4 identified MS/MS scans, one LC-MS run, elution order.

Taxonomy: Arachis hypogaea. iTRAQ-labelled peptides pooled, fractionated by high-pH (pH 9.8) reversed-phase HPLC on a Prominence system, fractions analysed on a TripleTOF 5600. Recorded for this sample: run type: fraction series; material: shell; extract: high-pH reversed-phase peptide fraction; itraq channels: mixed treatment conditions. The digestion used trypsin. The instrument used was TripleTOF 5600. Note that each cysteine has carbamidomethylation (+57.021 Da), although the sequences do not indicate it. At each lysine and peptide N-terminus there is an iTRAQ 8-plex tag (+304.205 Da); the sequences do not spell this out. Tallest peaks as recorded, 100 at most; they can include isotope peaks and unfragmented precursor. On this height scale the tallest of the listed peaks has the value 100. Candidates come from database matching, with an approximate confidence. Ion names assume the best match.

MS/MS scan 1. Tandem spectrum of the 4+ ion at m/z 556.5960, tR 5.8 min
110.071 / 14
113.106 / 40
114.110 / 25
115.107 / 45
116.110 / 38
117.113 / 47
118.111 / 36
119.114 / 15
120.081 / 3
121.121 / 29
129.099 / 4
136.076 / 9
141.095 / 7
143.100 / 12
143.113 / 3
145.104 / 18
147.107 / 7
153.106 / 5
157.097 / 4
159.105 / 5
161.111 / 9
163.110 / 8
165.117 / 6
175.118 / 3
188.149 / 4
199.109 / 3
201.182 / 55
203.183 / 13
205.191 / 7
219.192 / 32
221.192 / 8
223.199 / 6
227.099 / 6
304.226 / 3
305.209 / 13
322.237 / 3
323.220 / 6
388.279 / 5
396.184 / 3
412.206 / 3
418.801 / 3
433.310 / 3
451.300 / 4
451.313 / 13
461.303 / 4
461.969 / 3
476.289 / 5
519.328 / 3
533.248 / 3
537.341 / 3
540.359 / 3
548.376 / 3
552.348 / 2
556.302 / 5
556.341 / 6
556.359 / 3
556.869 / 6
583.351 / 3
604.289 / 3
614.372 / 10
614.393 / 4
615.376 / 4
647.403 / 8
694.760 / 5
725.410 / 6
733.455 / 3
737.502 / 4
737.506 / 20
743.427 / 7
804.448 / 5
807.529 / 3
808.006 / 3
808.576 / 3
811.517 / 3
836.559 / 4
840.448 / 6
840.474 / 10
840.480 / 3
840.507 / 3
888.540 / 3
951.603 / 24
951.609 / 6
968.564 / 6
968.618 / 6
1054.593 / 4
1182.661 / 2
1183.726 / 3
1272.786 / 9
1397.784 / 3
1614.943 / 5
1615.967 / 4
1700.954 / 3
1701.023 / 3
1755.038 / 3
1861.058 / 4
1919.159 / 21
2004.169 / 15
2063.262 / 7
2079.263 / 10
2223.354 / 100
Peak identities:
451.313: y(1) +K
614.372: y(2) +Y
743.427: y(3) +E
840.474: y(4) +P
1272.786: y(5) +K
737.506: b(1) +K
418.801: b(2) 2+ +V
951.609: b(3) +D
461.969: b(4) 3+ +K
537.341: b(6) 3+ +PE
433.310: y(1)-H2O
725.410: y(3)-H2O
1755.038: b(7)-H2O
808.576: a(2)
552.348: prec-NH3 4+
136.076: immonium Y
113.106: reporter ion
114.110: reporter ion
115.107: reporter ion
116.110: reporter ion
117.113: reporter ion
118.111: reporter ion
119.114: reporter ion
121.121: reporter ion
615.376: y(2) isotope
Putative peptide: KVDKPEYK
Probability: 0.99
Calculated mass: 2222.3709 Da | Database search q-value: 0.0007

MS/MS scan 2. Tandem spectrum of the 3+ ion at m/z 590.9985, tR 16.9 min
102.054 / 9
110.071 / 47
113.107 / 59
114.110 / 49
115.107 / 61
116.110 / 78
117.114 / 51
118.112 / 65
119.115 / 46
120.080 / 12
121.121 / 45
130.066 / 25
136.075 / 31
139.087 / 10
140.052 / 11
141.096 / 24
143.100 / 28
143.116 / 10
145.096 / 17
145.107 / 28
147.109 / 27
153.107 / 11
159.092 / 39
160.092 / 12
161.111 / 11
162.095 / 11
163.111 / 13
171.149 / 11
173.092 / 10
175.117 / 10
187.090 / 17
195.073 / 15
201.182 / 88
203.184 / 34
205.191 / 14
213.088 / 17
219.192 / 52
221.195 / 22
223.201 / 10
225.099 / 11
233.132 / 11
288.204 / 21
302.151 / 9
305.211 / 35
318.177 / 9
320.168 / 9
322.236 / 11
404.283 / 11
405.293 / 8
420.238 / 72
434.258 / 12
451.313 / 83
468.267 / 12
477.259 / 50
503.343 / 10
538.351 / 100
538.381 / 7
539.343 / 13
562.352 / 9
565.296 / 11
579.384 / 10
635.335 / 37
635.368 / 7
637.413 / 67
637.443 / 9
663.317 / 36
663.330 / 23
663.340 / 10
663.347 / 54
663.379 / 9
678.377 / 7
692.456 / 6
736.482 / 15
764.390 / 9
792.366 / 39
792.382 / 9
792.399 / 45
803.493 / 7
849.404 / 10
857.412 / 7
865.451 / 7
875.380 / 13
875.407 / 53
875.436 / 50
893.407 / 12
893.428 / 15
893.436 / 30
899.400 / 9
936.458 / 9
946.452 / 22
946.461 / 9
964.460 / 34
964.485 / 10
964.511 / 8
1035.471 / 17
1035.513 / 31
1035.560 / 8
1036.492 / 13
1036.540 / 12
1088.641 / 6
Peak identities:
451.313: y(1) +K
538.351: y(2) +S
637.413: y(3) +V
736.482: y(4) +V
420.238: b(1) +D
477.259: b(2) +G
663.340: b(3) +W
792.382: b(4) +E
893.428: b(5) +T
964.460: b(6) +A
1035.513: b(7) +A
875.407: b(5)-H2O
946.461: b(6)-H2O
635.335: a(3)
764.390: a(4)
102.054: immonium E
159.092: immonium W
305.211: intact tag
113.107: reporter ion
114.110: reporter ion
115.107: reporter ion
116.110: reporter ion
117.114: reporter ion
118.112: reporter ion
119.115: reporter ion
121.121: reporter ion
Putative peptide: DGWETAAVVSK
Probability: 0.99
Calculated mass: 1769.9773 Da | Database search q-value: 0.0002

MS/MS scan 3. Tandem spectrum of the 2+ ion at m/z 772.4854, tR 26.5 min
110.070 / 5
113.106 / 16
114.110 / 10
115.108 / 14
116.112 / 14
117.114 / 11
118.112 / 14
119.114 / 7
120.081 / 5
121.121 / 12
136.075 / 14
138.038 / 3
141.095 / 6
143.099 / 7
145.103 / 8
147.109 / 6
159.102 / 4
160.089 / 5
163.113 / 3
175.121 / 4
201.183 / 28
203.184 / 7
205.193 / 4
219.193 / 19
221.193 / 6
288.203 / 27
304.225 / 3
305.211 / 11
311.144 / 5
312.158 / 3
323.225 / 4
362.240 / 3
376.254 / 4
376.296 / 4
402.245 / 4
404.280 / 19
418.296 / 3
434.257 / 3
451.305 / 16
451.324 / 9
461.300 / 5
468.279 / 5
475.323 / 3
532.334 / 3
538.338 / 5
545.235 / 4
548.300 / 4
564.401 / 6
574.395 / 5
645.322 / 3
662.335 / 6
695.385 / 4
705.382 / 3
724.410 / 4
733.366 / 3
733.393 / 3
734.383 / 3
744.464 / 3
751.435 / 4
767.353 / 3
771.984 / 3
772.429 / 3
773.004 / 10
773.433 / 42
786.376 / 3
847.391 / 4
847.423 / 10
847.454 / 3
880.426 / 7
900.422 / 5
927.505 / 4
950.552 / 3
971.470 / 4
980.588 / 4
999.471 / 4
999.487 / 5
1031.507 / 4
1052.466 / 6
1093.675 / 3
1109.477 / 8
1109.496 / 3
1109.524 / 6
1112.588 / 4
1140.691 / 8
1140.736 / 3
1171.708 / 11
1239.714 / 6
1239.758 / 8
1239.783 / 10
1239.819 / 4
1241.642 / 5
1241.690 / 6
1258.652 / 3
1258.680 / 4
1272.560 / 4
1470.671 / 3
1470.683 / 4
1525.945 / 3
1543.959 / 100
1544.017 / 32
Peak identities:
451.324: y(1) +K
564.401: y(2) +L
1140.691: y(8)
404.280: b(1) +V
461.300: b(2) +G
574.395: b(3) +L
980.588: b(7)
1093.675: b(8) +L
744.464: b(5)-H2O
305.211: intact tag
113.106: reporter ion
114.110: reporter ion
115.108: reporter ion
116.112: reporter ion
117.114: reporter ion
118.112: reporter ion
119.114: reporter ion
121.121: reporter ion
Putative peptide: VGLSTFALK
Probability: 0.90
Calculated mass: 1542.9595 Da | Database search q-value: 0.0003

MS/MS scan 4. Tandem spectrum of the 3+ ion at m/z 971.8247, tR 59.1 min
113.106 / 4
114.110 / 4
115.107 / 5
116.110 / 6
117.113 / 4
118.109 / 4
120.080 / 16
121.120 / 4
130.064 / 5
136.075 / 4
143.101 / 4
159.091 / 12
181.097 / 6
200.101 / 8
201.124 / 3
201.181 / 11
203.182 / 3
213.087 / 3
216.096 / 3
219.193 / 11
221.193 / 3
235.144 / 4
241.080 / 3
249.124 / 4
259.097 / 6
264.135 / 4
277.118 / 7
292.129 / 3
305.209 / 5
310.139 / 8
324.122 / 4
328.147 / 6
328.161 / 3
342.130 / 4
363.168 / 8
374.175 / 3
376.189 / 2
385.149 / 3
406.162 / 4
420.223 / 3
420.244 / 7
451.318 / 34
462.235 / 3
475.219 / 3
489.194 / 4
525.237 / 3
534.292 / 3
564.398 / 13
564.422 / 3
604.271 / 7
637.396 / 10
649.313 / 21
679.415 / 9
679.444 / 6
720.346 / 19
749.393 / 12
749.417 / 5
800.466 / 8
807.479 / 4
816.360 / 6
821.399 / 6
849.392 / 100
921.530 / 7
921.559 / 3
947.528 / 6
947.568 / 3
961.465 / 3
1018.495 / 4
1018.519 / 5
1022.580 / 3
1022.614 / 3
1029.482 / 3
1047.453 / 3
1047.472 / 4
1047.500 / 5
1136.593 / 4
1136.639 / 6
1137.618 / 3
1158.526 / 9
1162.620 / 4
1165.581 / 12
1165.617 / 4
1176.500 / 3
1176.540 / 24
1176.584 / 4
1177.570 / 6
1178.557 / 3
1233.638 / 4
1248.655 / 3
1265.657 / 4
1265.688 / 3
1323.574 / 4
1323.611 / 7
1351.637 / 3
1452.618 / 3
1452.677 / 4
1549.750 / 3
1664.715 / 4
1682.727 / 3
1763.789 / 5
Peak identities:
451.318: y(1) +K
637.396: y(2) +W
800.466: y(3) +Y
947.528: y(4) +F
1162.620: y(6) +SQ
1233.638: y(7) +A
749.393: b(4)
961.465: b(6) +PD
1018.495: b(7) +G
1165.581: b(8) +F
1351.637: b(9) +W
136.075: immonium Y
159.091: immonium W
113.106: reporter ion
114.110: reporter ion
115.107: reporter ion
116.110: reporter ion
117.113: reporter ion
118.109: reporter ion
121.120: reporter ion
Putative peptide: SIEDPDGFWSEIASQFYWK
Probability: 0.99
Calculated mass: 2912.4482 Da | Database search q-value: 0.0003